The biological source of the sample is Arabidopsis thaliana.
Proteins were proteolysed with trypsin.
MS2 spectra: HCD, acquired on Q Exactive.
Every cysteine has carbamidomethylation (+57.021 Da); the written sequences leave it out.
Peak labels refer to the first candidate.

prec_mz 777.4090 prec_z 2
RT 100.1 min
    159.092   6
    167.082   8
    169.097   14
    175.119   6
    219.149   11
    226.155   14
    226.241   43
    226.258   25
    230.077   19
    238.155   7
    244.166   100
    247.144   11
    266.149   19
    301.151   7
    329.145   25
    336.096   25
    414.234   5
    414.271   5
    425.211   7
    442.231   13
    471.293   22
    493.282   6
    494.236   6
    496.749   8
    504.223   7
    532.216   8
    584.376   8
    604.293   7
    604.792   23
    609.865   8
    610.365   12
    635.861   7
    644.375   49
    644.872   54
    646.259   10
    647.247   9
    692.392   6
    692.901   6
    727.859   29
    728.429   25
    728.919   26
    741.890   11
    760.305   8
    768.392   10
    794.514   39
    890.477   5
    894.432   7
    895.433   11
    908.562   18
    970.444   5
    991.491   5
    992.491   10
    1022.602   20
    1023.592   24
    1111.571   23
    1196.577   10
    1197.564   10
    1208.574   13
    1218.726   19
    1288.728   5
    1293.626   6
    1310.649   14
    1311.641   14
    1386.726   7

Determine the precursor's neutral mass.
1552.803 Da = 2 × (m/z − 1.00728).

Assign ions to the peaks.
b2 = 169.097 | y2-H2O = 226.155 | y2 = 244.166 | b3 = 336.096 | y4 = 414.271 | internal PVNN = 425.211 | y5 = 471.293 | a5 = 504.223 | b5 = 532.216 | y6 = 584.376 | y12^2+ = 609.865 | y12^2+ iso1 = 610.365 | y13-H3PO4^2+ = 644.375 | y13-H3PO4^2+ iso1 = 644.872 | b6 = 646.259 | y14-H3PO4^2+ = 692.901 | y14^2+ = 741.890 | b7 = 760.305 | y8 = 794.514 | y9 = 908.562 | b9 = 970.444 | y10 = 1022.602 | b12 = 1197.564 | y12 = 1218.726 | b13-NH3 = 1293.626 | b13 = 1310.649 | b13 iso1 = 1311.641

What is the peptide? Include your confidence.
- APS[Phospho]PVNNPLLGGIPK, probability 99%

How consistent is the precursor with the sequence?
theoretical_mz=777.4080; error=+1.3 ppm.

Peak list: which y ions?
y2, y4, y5, y6, y8, y9, y10, y12 and y14.